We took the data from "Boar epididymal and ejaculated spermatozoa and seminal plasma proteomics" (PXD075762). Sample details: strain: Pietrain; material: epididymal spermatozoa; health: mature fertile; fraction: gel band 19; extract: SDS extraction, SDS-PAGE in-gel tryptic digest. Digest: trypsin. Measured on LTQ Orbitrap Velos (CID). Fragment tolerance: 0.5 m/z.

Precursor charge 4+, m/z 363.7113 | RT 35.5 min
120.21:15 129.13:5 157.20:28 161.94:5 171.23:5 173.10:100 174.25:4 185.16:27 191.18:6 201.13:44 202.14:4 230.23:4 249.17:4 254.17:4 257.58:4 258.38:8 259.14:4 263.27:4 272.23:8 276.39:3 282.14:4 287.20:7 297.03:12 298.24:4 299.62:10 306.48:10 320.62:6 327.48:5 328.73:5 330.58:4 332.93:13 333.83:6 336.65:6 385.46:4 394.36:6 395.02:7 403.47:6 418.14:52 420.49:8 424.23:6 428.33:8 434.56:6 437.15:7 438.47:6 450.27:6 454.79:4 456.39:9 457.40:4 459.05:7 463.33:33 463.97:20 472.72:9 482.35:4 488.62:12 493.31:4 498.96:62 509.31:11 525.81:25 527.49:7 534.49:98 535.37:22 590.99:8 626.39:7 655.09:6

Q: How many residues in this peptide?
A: 14 residues.

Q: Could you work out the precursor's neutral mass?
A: The expression (m/z − 1.00728) × 4 evaluates to 1450.816 Da.

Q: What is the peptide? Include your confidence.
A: SLALAAAAEHKLEK (confidence 99%)

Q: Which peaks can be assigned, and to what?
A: 463.33: y8++; 498.96: y9++; 332.93: y9+++; 534.49: y10++; 418.14: y12+++; 201.13: b2; 272.23: b3; 456.39: b5; 527.49: b6; 299.62: b7++; 509.31: b6-H2O; 173.10: a2

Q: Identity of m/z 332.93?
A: It is y9+++ at m/z 332.93: the last 9 residues (AAAEHKLEK), charge 3+.

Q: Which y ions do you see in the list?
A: y8, y9, y10 and y12.

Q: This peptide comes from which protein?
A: Sperm equatorial segment protein 1 (SPESP1, A0A8D1HK53), residues 250 to 263; the same sequence is also encoded elsewhere (other genes: 1).

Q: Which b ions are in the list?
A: b2, b3, b5, b6 and b7.